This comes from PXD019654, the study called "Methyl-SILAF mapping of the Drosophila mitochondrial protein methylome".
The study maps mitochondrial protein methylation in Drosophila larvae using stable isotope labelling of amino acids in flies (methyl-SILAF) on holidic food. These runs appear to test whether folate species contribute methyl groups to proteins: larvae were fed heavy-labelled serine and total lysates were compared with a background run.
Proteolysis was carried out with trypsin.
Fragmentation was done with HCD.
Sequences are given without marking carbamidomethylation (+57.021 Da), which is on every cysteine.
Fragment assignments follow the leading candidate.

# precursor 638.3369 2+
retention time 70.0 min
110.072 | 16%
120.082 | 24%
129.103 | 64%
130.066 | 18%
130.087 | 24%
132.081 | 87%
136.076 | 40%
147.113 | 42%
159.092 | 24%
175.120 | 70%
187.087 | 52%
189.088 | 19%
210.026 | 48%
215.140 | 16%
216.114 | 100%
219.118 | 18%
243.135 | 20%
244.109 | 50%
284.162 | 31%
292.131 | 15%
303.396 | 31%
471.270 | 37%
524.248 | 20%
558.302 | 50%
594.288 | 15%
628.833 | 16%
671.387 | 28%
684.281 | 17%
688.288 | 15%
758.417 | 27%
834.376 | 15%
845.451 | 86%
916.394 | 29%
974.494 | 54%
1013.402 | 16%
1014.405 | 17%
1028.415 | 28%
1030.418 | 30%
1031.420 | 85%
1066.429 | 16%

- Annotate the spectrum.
  y1 +R: 175.120
y4 +PQA: 471.270
y5 +S: 558.302
y6 +L: 671.387
y7 +S: 758.417
y8 +S: 845.451
y9 +E: 974.494
b2 +ST: 189.088
b3-H2O: 284.162

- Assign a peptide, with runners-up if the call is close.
  STIESSLSPQAR
Match confidence: 0.99
Other possibilities: none found

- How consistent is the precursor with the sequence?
  The expected m/z is 638.3306, making the error +9.9 ppm.

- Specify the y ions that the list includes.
  y1, y4, y5, y6, y7, y8 and y9.

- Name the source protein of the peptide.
  Pyrroline-5-carboxylate reductase (P5cr-2, Q9VEJ3), residues 105 to 116.

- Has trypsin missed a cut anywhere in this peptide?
  No site was missed.